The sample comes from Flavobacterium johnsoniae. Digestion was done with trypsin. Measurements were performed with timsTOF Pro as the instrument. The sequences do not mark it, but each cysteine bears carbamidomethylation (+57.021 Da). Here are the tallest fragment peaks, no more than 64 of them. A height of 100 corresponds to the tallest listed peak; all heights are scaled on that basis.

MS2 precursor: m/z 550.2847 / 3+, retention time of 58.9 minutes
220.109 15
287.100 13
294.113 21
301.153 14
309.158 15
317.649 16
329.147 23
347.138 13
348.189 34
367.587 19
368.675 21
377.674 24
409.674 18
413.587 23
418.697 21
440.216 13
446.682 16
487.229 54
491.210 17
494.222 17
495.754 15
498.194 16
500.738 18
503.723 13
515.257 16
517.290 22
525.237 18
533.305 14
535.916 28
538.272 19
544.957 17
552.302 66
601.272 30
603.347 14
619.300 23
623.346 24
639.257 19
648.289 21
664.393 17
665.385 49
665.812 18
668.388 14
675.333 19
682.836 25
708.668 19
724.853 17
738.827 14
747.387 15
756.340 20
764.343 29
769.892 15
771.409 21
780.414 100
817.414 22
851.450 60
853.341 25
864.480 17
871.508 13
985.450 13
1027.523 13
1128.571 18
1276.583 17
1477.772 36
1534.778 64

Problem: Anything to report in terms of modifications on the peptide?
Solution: Negative.

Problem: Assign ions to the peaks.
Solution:
y4: 552.302
y5 +L: 665.385
y6 +D: 780.414
y7 +A: 851.450
y9 +NY: 1128.571
y11++ +VH: 682.836
y12 +L: 1477.772
y13 +G: 1534.778
b6-H2O++: 309.158

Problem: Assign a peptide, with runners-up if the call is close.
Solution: {"NGLVHNYADLYELK": "99%"}